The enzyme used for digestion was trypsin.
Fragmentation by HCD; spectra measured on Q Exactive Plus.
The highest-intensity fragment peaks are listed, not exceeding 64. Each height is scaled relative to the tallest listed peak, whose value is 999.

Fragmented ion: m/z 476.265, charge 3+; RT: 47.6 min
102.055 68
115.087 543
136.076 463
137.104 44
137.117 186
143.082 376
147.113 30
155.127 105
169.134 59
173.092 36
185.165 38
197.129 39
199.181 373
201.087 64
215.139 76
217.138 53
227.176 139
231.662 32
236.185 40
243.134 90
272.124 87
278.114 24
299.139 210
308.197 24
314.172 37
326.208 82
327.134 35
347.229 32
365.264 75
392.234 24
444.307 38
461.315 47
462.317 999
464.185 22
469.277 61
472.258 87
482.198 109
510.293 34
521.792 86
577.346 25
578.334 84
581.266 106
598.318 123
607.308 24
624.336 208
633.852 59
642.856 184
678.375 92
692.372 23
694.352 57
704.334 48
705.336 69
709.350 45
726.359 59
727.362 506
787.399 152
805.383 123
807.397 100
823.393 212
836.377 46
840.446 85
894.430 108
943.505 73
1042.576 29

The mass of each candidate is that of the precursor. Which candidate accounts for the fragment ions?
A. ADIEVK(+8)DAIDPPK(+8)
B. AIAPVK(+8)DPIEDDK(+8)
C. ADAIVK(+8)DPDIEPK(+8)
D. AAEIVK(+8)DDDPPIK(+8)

Choice D, AAEIVK(+8)DDDPPIK(+8).

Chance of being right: 0.99
Labelled peaks: imm E 102.055, a(2) 115.087, y(1)-H2O 137.117, b(2) 143.082, y(1) 155.127, internal AE-CO 173.092, internal AE 201.087, internal EI-CO 215.139, y(4)++ 231.662, internal VK(+8) 236.185, internal EI 243.134, b(3) 272.124, internal PPI 308.197, internal AEI 314.172, y(3) 365.264, y(4)-H2O 444.307, y(4) 462.317, y(8)++ 472.258, internal K(+8)DDD 482.198, y(9)++ 521.792, y(5) 577.346, y(10)++ 578.334, y(11)-H2O++ 633.852, y(11)++ 642.856, y(12)++ 678.375, y(6) 692.372, y(7) 807.397, y(8) 943.505, y(9) 1042.576